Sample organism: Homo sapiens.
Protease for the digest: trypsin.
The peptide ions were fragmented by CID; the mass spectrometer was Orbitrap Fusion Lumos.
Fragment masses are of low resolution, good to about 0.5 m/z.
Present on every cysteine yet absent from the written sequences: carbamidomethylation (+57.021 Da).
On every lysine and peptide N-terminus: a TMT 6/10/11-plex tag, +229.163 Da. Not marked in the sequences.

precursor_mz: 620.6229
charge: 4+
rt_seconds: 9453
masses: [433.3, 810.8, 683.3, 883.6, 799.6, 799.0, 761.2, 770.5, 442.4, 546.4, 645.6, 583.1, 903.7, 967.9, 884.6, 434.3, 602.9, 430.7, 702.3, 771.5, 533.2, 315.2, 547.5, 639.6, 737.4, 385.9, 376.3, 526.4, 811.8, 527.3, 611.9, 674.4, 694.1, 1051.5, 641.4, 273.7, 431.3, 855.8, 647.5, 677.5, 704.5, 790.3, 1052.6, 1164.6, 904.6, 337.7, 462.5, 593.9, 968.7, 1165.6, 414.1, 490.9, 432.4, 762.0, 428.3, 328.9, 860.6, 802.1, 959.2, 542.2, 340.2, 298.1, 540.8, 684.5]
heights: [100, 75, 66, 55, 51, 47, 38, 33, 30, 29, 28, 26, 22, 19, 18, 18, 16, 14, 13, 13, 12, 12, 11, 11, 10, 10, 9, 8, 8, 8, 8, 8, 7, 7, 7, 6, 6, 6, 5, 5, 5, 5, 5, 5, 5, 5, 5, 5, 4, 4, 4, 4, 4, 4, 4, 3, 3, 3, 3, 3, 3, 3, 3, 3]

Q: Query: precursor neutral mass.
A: In daltons, 2478.462, from (m/z − 1.00728) × 4.

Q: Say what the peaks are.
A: 376.3 [y1], 433.3 [y2], 546.4 [y3], 273.7 [y3++], 674.4 [y4], 337.7 [y4++], 860.6 [y5], 593.9 [y8++], 694.1 [y10++], 799.0 [y12++], 428.3 [b2], 542.2 [b3], 641.4 [b4], 770.5 [b5], 385.9 [b5++], 883.6 [b6], 442.4 [b6++], 611.9 [b9++], 647.5 [b10++], 704.5 [b11++], 761.2 [b12++], 810.8 [b13++], 903.7 [b14++], 967.9 [b15++], 602.9 [b9-H2O++], 434.3 [y2 isotope], 547.5 [y3 isotope], 771.5 [b5 isotope], 884.6 [b6 isotope]

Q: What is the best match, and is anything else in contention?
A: {"VVNVELPIEANLVWQLGK": 0.99}